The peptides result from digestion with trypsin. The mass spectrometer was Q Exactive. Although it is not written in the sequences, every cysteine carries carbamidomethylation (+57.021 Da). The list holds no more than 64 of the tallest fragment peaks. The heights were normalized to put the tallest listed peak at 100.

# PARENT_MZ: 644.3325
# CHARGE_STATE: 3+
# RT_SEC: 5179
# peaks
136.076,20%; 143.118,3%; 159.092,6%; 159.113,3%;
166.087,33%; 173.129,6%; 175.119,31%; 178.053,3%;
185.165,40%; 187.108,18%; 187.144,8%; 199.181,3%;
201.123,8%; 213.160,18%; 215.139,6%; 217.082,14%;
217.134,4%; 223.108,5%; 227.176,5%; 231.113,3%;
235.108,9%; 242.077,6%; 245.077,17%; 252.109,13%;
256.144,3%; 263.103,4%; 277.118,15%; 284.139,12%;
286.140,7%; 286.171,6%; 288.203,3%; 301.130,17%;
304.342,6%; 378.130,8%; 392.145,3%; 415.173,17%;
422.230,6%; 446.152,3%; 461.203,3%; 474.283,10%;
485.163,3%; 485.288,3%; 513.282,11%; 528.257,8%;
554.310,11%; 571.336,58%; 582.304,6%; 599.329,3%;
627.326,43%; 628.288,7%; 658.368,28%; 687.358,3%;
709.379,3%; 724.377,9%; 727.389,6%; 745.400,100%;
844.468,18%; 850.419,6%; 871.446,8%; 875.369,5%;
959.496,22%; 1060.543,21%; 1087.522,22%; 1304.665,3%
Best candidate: VLYHNPFTDVSSPWLR (high)
PTMs: none
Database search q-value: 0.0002
What each peak is:
* 175.119 = y1 +R
* 288.203 = y2 +L
* 474.283 = y3 +W
* 571.336 = y4 +P
* 286.171 = y4^2
* 658.368 = y5 +S
* 745.400 = y6 +S
* 844.468 = y7 +V
* 959.496 = y8 +D
* 1060.543 = y9 +T
* 1304.665 = y11 +PF
* 213.160 = b2 +VL
* 513.282 = b4 +YH
* 627.326 = b5 +N
* 724.377 = b6 +P
* 871.446 = b7 +F
* 1087.522 = b9 +TD
* 554.310 = y4-NH3
* 727.389 = y6-H2O
* 185.165 = a2
* 485.288 = a4
* 599.329 = a5
* 159.113 = int VS-CO
* 187.108 = int VS
* 217.082 = int TD
* 252.109 = int HN
* 256.144 = int PW-CO
* 284.139 = int PW
* 301.130 = int YH
* 415.173 = int YHN
* 461.203 = int PFTD
* 528.257 = int LYHN
* 136.076 = Y immonium
* 159.092 = W immonium